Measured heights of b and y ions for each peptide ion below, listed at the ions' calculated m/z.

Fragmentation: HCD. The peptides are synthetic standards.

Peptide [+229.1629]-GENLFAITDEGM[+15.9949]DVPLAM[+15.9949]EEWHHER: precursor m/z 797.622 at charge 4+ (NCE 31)
175.119 6 y1
304.162 2 y2
441.220 11 y3
530.277 21 b3
578.279 8 y4
620.762 4 y9^2+
643.361 71 b4
725.830 61 y11^2+
738.646 3 y18^3+
764.359 3 y5
775.364 14 y12^2+
790.430 36 b5
832.878 11 y13^2+
861.467 100 b6
906.396 6 y14^2+
934.906 23 y15^2+
974.551 26 b7
999.428 10 y16^2+
1056.941 17 y17^2+
1107.465 28 y18^2+
1164.007 3 y19^2+
1199.526 3 y20^2+
1240.516 6 y9
1319.668 3 b10
1450.653 24 y11

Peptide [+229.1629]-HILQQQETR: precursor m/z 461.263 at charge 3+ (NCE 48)
175.119 27 y1
184.118 7 b1^2+
276.167 20 y2
367.229 100 b1
405.209 5 y3
480.313 27 b2
533.268 5 y4
593.397 5 b3
661.326 3 y5
789.385 2 y6

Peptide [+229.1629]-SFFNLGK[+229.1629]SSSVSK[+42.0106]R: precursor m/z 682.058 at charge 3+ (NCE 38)
175.119 100 y1
317.202 62 b1
345.224 6 y2
432.257 16 y3
464.271 52 b2
531.325 13 y4
575.343 10 y8^2+
603.854 43 y9^2+
611.339 35 b3
618.357 17 y5
626.876 31 b7^2+
660.396 47 y10^2+
670.392 33 b8^2+
705.389 32 y6
713.908 28 b9^2+
717.417 20 y11^2+
725.382 59 b4
757.424 47 b10^2+
790.952 28 y12^2+
792.421 40 y7
806.959 29 b11^2+
838.466 20 b5
850.475 35 b12^2+
864.486 37 y13^2+
895.488 11 b6
935.527 42 b13^2+
1206.700 17 y9

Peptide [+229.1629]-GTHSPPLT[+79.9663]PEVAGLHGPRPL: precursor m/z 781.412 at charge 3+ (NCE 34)
229.155 6 y2
263.153 3 b3^2+
270.169 3 y5^2+
287.192 4 b1
306.669 11 b4^2+
338.698 20 y6^2+
355.195 26 b5^2+
388.239 12 b2
395.240 4 y7^2+
403.722 10 b6^2+
423.751 7 y8^2+
459.269 11 y9^2+
460.264 20 b7^2+
482.309 15 y4
508.804 14 y10^2+
525.298 6 b3
539.330 54 y5
550.771 12 b8^2+
573.325 4 y11^2+
599.297 4 b9^2+
612.330 45 b4
621.851 66 y12^2+
663.818 20 b10^2+
676.389 45 y6
709.383 2 b5
712.358 21 y13^2+
713.352 8 b11^2+
748.871 2 b12^2+
777.382 6 b13^2+
789.473 9 y7
846.494 45 y8
865.953 45 y16^2+
917.532 48 y9
919.520 8 b7
1016.600 24 y10
1057.541 3 b18^2+
1100.534 3 b8
1145.643 13 y11
1242.695 100 y12
1423.709 14 y13
1536.793 5 y14
1633.846 9 y15

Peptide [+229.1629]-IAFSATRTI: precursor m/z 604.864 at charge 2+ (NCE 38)
132.102 10 y1
233.150 33 y2
343.254 78 b1
389.251 6 y3
414.291 47 b2
488.793 58 b7^2+
539.316 23 b8^2+
561.360 35 b3
648.392 57 b4
719.429 46 b5
795.436 32 y7
820.477 25 b6
866.473 100 y8